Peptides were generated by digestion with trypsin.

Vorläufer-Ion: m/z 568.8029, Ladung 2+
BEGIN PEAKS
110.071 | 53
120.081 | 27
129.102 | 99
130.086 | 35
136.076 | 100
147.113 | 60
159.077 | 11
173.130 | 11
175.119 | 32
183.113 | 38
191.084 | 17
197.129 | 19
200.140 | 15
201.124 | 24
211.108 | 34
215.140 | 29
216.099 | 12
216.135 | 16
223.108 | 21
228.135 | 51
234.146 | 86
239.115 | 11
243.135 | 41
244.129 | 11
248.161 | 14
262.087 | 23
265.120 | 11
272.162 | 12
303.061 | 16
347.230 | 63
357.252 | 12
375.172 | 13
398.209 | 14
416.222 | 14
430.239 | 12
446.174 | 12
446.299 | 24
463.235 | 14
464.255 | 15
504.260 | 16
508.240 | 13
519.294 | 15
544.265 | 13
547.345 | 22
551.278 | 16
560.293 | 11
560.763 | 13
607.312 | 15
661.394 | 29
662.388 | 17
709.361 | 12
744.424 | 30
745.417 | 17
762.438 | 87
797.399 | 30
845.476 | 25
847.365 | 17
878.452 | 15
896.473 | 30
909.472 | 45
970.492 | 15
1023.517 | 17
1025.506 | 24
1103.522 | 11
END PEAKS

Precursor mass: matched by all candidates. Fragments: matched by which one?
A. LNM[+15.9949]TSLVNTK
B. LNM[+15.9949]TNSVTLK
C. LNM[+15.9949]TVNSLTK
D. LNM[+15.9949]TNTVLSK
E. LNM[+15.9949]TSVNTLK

D. Compare the matched b and y ions: 8 for A, 8 for B, 8 for C, 11 for D and 7 for E.

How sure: 99%
Fragment ions: 147.11 -> y1+ | 234.15 -> y2+ | 347.23 -> y3+ | 446.30 -> y4+ | 547.35 -> y5+ | 661.39 -> y6+ | 762.44 -> y7+ | 909.47 -> y8+ | 1023.52 -> y9+ | 228.14 -> b2+ | 375.17 -> b3+ | 129.10 -> y1-H2O+ | 130.09 -> y1-NH3+ | 216.14 -> y2-H2O+ | 744.42 -> y7-H2O+ | 745.42 -> y7-NH3+ | 845.48 -> y8-CH4SO+ | 211.11 -> b2-NH3+ | 200.14 -> a2+ | 560.29 -> p-NH3++